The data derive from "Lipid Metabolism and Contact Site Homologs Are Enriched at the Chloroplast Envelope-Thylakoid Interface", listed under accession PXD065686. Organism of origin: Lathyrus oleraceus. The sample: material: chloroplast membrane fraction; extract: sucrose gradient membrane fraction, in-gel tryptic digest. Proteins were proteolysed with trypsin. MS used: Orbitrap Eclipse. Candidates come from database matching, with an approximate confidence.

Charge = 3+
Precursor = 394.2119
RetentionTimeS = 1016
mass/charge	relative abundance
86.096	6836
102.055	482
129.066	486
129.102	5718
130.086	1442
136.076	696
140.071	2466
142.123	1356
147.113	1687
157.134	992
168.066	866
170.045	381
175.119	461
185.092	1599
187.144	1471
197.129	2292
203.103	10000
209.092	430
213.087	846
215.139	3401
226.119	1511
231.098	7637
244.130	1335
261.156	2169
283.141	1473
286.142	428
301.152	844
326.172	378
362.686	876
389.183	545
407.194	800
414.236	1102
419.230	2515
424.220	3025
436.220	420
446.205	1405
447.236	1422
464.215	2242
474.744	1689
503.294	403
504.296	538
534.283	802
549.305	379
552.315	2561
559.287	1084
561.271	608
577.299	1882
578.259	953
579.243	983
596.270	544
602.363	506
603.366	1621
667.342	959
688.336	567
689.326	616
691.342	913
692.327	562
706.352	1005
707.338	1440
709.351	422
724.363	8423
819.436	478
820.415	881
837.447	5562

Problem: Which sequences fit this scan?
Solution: ITEIGDKYNK, probability 99%

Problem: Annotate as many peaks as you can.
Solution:
mz,ion
86.096,immonium L/I
102.055,immonium E
129.102,y1-H2O
130.086,y1-NH3
136.076,immonium Y
147.113,y1
187.144,a2
197.129,b2-H2O
203.103,internal-TE-CO
213.087,internal-TE-H2O
215.139,b2
231.098,internal-TE
244.130,y2-NH3
261.156,y2
286.142,internal-IGD
301.152,internal-GDK
326.172,b3-H2O
362.686,y6++
407.194,y3-NH3
414.236,internal-IGDK
419.230,y7++
424.220,y3
464.215,internal-GDKY
474.744,y8-H2O++
552.315,y4
667.342,y5
706.352,y6-H2O
707.338,y6-NH3
724.363,y6
819.436,y7-H2O
820.415,y7-NH3
837.447,y7

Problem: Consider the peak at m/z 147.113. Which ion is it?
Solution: Identity of m/z 147.113: y1 - the last residue (K), charge 1+.

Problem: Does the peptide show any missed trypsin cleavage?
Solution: The missed-cleavage count is 1, with no cut after K7.